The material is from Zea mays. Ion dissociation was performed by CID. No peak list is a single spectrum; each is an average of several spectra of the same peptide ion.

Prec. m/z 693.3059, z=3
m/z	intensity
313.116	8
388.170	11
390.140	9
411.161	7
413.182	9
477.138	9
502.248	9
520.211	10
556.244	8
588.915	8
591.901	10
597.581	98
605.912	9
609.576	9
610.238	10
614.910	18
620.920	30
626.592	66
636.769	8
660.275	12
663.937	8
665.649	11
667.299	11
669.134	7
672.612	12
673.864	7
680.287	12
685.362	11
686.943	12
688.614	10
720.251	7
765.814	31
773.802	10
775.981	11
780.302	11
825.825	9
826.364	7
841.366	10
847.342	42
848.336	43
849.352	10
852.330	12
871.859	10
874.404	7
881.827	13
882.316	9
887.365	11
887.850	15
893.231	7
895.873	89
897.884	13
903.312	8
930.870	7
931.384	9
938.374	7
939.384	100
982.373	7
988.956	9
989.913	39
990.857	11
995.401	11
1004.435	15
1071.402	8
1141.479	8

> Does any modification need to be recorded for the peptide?
No.

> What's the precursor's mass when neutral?
Using (m/z − 1.00728) × 3, the mass is 2076.896 Da.

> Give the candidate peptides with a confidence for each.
{"VTSPYGNSMHYAENVQSGH": "99%"}

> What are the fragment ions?
| m/z | ion |
|---|---|
| 939.384 | y17++ |
| 597.581 | y16+++ |
| 895.873 | y16++ |
| 626.592 | y17+++ |
| 847.342 | y15++ |
| 989.913 | y18++ |
| 765.814 | y14++ |
| 1004.435 | y9+ |
| 680.287 | y12++ |
| 660.275 | y18+++ |
| 887.365 | y16-NH3++ |
| 841.366 | y8+ |
| 390.140 | int(GNSM) |
| 931.384 | y17-NH3++ 13C |
| 636.769 | y11++ |
| 1141.479 | y10+ |
| 411.161 | y4-NH3+ |
| 930.870 | y17-NH3++ |